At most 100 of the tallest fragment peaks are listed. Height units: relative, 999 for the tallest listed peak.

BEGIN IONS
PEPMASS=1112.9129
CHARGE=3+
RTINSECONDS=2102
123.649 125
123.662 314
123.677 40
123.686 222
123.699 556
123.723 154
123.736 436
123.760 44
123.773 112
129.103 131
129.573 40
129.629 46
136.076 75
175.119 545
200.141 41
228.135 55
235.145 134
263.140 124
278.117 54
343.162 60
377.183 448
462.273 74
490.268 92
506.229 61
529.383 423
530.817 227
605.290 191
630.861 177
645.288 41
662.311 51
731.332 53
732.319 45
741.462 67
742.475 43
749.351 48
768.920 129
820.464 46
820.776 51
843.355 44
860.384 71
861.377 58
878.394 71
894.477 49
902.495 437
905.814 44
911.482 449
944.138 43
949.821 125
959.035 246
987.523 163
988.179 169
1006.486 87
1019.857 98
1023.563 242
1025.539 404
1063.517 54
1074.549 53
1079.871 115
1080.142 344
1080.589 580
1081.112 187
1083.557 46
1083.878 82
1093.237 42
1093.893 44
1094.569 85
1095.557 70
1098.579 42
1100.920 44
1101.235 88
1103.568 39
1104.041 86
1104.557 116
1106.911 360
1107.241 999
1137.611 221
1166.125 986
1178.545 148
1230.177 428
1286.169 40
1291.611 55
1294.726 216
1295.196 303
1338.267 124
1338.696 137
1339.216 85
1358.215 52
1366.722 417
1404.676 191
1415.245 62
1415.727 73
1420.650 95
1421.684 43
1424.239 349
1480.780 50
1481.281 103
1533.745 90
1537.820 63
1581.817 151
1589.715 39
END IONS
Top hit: VYNLDGSEKGDIELPAVFEAEYRPDLIKR
Conf.: high, 99%
Mods: none
Molecular formula: C150H234N38O48
Calculated monoisotopic mass: 3335.7038 Da
Cleavages seen: 20 of 28
Protein: Large ribosomal subunit protein uL4 (rpl4, P60846)
Organism: Methanococcus maripaludis
Measured neutral mass: 3335.717 Da
Annotation: [(136.076, "imm(Y)"), (175.119, "y1"), (200.141, "y3-NH3++"), (228.135, "internal-NL"), (235.145, "a2"), (263.140, "b2"), (278.117, "internal-YN"), (343.162, "internal-NLD"), (377.183, "b3"), (462.273, "a4"), (490.268, "b4"), (506.229, "internal-YNLD"), (529.383, "y4"), (530.817, "y8++"), (605.290, "b5"), (630.861, "y10++"), (645.288, "b6-NH3"), (662.311, "b6"), (731.332, "b7-H2O"), (732.319, "b7-NH3"), (741.462, "y6"), (749.351, "b7"), (768.920, "y12++"), (860.384, "b8-H2O"), (861.377, "b8-NH3"), (878.394, "b8"), (902.495, "y15++"), (959.035, "y16++"), (987.523, "y26+++"), (1006.486, "b9"), (1023.563, "y17++"), (1025.539, "y27+++"), (1063.517, "b10"), (1074.549, "b20++"), (1106.911, "precursor-H2O+++"), (1107.241, "precursor-NH3+++"), (1137.611, "y19++"), (1166.125, "y20++"), (1178.545, "b11"), (1230.177, "y21++"), (1286.169, "y22-NH3++"), (1291.611, "b12"), (1358.215, "y24-NH3++"), (1366.722, "y24++"), (1404.676, "b25++"), (1415.245, "y25-H2O++"), (1415.727, "y25-NH3++"), (1420.650, "b13"), (1424.239, "y25++"), (1480.780, "y26++"), (1481.281, "y26++ isotope"), (1533.745, "b14"), (1537.820, "y27++"), (1581.817, "b28++")]

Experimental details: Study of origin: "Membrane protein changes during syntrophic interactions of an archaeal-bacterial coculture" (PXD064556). Species listed for the study: Nitratidesulfovibrio vulgaris str. Hildenborough and Methanococcus maripaludis S2. Sample details: treatment: monoculture; material: whole cells; medium: CCMA medium, anaerobic, 37 °C; time: stationary phase. Proteins were subjected to digestion with trypsin. MS instrument: Orbitrap Exploris 480 | fragmentation: HCD.